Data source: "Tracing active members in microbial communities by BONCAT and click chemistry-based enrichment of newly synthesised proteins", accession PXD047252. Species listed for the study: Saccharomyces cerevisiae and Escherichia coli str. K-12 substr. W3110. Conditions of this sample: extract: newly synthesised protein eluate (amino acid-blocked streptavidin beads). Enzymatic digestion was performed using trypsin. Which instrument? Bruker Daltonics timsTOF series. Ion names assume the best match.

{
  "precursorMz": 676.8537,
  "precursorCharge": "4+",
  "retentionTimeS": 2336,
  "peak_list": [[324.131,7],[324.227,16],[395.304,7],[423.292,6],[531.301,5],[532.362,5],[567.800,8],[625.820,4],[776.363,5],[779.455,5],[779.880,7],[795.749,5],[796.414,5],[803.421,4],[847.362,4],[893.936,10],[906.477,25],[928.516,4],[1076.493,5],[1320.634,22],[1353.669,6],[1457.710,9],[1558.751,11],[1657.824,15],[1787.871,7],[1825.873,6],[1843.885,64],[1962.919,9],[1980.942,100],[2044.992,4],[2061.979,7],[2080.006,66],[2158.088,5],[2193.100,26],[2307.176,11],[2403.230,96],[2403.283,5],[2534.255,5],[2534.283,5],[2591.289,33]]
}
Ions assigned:
  531.301 y4
  906.477 y7 +IFD
  567.800 y9++ +ID
  1457.710 y12 +HAD
  1558.751 y13 +T
  779.880 y13++
  1657.824 y14 +V
  893.936 y15++ +E
  1843.885 y16 +G
  1980.942 y17 +H
  2080.006 y18 +V
  2193.100 y19 +L
  2403.230 y21 +PL
  2534.283 y22 +M
  2591.289 y23 +G
  776.363 y6-NH3
  1825.873 y16-H2O
  1962.919 y17-H2O
  324.131 HGE internal
  324.227 PLL internal
  423.292 PLLV internal
Assignment: IGMPLLVHGEVTHADIDIFDREAR
Conf.: 99%
Other possibilities: n/a
Mods: none
Calculated monoisotopic mass: 2703.3803 Da
Mass error: +2.0 ppm
Share of listed intensity explained: 81%
Species: Escherichia coli
Measured neutral mass: 2703.386 Da
Order taken from the database: P4-L5, H13-D15, I16-D17, I18-D20, R21-R24